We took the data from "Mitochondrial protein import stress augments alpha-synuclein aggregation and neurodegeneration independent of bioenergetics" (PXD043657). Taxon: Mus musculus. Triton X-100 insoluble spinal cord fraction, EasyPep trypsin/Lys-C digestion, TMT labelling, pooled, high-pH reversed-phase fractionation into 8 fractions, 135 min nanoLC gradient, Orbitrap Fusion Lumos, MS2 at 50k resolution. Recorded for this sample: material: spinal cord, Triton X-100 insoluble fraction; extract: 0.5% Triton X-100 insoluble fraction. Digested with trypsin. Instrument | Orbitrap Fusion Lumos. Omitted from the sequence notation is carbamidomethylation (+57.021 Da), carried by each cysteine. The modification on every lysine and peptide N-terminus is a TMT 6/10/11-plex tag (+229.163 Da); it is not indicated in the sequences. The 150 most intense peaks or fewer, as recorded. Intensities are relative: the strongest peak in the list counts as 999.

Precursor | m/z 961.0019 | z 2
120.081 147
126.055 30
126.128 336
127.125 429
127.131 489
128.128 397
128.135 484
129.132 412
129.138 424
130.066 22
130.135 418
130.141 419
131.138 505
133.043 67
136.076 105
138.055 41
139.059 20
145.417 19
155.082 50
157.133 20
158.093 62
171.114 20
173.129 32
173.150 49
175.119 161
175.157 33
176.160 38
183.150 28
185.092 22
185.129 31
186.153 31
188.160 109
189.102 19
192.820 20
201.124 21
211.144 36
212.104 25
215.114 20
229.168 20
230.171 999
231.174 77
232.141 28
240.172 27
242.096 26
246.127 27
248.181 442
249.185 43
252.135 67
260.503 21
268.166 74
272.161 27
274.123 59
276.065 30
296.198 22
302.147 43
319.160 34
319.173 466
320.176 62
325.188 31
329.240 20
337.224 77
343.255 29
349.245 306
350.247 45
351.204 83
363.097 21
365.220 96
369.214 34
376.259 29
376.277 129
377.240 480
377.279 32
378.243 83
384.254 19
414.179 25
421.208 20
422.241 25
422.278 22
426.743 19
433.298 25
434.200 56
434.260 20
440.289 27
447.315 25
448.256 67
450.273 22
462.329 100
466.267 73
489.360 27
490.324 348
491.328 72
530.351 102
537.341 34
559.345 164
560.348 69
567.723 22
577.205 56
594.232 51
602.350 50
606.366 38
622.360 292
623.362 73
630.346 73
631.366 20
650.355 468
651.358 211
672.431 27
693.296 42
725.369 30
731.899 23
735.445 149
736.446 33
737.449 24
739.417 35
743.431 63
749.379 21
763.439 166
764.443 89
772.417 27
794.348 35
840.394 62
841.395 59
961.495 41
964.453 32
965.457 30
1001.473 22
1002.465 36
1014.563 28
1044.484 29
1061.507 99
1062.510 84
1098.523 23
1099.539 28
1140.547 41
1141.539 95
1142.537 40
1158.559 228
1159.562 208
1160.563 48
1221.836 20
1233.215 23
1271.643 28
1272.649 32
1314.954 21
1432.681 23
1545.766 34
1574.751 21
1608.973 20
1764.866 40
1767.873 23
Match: FLCLPPGITVCDSGR, 0.99
Modifications: only the fixed ones | Formula: C81[13C]4H138N21[15N]O24S2 | Calculated monoisotopic mass: 1919.9800 Da | Cleavages seen: 14 of 14 | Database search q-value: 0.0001 | Protein's organism: Mus musculus | Order taken from the database: none
Ions assigned: 120.081: Imm-F, 126.128: reporter, 127.125: reporter, 127.131: reporter, 128.128: reporter, 128.135: reporter, 129.132: reporter, 129.138: reporter, 130.135: reporter, 130.141: reporter, 131.138: reporter, 133.043: Imm-C(cam), 155.082: PG internal, 158.093: y1-NH3, 171.114: GI internal, 173.129: TV-CO internal, 175.119: y1, 183.150: LP-CO internal, 201.124: TV internal, 211.144: LP internal, 215.114: y2-NH3, 230.171: whole tag, 231.174: whole tag isotope, 232.141: y2, 246.127: LC-CO internal, 252.135: PPG internal, 268.166: PGI internal, 272.161: GIT internal, 274.123: LC internal, 276.065: CD internal, 302.147: y3-NH3, 319.173: y3, 320.176: y3 isotope, 349.245: a1, 350.247: a1 isotope, 363.097: CDS internal, 365.220: LPPG internal, 369.214: PGIT internal, 377.240: b1, 378.243: b1 isotope, 434.200: y4, 462.329: a2, 466.267: PPGIT internal, 490.324: b2, 491.328: b2 isotope, 577.205: y5-NH3, 594.232: y5, 622.360: a3, 623.362: a3 isotope, 650.355: b3, 651.358: b3 isotope, 693.296: y6, 735.445: a4, 736.446: a4 isotope, 737.449: a4 2nd isotope, 763.439: b4, 764.443: b4 isotope, 794.348: y7, 964.453: y9, 965.457: y9 isotope, 1014.563: b7, 1044.484: y10-NH3, 1061.507: y10, 1062.510: y10 isotope, 1140.547: y11-H2O, 1141.539: y11-NH3, 1142.537: y11-NH3 isotope, 1158.559: y11, 1159.562: y11 isotope, 1160.563: y11 2nd isotope, 1271.643: y12, 1272.649: y12 isotope